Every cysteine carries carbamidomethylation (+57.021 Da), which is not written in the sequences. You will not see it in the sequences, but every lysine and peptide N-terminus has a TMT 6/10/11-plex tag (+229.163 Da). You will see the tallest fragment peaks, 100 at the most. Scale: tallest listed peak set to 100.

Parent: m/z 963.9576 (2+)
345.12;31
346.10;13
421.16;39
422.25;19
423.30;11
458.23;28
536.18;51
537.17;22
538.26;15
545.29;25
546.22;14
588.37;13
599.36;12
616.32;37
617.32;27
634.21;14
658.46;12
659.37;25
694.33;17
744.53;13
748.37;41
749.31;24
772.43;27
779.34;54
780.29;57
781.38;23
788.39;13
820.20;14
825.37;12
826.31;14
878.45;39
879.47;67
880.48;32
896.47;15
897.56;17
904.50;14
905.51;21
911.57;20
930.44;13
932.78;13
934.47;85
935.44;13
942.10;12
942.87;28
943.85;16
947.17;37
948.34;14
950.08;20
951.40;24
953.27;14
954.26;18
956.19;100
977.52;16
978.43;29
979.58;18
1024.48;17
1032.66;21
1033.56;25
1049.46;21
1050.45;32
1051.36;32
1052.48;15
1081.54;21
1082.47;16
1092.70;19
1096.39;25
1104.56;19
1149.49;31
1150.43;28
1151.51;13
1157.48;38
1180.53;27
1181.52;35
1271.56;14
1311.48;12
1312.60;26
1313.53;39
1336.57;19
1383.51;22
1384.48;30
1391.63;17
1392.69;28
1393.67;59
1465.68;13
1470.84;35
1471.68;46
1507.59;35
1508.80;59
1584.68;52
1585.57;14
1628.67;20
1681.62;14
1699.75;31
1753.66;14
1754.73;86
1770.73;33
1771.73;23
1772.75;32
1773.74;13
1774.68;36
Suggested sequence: DLSAYVVNNADDMDR
How sure: 90%
Could also be: none
Modified residues: only the fixed ones | Theoretical neutral mass: 1925.8992 Da | Bond coverage: 9 of 14 | From protein: Kinesin-like protein KIF3A (KIF3A, Q9Y496) | Taxon: Homo sapiens | Precursor neutral mass: 1925.901 Da | Stretches of unproven order: N8-D11, M13-R15
Fragment assignments: b1+ (345.12); y3+ (421.16); b2+ (458.23); y4+ (536.18); y4+ isotope (537.17); b3+ (545.29); a4+ (588.37); b4+ (616.32); y5-NH3+ (634.21); b5+ (779.34); b6+ (878.45); b7+ (977.52); y9+ (1049.46); y11+ (1311.48); b11+ (1391.63)

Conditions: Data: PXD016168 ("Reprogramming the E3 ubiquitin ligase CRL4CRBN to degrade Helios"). The sample is from Homo sapiens. Sample conditions: run type: fraction series; strain: Jurkat; material: cells; health: T-cell acute lymphoblastic leukemia cell line; time: 4 hours; tmt channels: vehicle (DMSO) x3, ALV1 1 µM, ALV2 1 µM; fraction: 5. The proteins had been digested by trypsin. Instrument: Orbitrap Fusion Lumos; fragmentation: CID. Fragment masses are of low resolution, good to about 0.5 m/z.